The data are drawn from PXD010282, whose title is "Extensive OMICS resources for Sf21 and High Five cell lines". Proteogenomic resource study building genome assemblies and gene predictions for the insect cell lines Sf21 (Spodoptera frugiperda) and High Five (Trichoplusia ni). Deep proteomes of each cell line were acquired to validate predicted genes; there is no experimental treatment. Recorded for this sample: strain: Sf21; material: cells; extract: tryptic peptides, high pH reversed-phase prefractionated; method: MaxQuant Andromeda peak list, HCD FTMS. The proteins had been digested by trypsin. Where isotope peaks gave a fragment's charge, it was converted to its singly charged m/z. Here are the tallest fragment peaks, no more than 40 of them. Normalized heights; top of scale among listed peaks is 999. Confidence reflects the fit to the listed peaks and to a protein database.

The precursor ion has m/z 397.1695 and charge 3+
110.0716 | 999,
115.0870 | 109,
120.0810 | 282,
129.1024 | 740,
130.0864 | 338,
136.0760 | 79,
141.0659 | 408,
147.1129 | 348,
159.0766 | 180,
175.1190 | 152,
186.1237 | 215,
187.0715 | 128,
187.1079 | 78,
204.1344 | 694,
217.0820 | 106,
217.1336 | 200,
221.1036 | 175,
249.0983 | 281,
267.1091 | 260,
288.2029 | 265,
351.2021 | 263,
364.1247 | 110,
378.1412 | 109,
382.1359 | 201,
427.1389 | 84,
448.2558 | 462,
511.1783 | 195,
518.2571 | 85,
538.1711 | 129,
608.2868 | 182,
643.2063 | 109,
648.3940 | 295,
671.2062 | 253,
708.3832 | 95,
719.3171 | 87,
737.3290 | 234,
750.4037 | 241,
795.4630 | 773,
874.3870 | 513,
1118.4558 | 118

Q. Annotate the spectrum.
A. 147.1129 (y1) | 204.1344 (y2) | 351.2021 (y3) | 448.2558 (y4) | 608.2868 (y5) | 737.3290 (y6) | 874.3870 (y7) | 1118.4558 (y9) | 187.0715 (b2) | 129.1024 (y1-H2O) | 130.0864 (y1-NH3) | 186.1237 (y2-H2O) | 187.1079 (y2-NH3) | 719.3171 (y6-H2O) | 159.0766 (a2) | 249.0983 (EH-H2O internal) | 267.1091 (EH internal) | 364.1247 (DEH-H2O internal) | 382.1359 (DEH internal) | 427.1389 (HEC(+57.02) internal) | 511.1783 (DEHE internal) | 110.0716 (H immonium) | 120.0810 (F immonium)

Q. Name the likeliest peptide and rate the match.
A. ADEHEC(+57.02)PFGK, very high, 99%

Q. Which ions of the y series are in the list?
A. y1, y2, y3, y4, y5, y6, y7 and y9.

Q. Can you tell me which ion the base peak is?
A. The annotation at m/z 110.0716 is H immonium, which stands for the immonium ion of histidine.

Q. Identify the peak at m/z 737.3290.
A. Ion: y6. m/z: 737.3290. Corresponds to the last 6 residues (ECPFGK), charge 1+.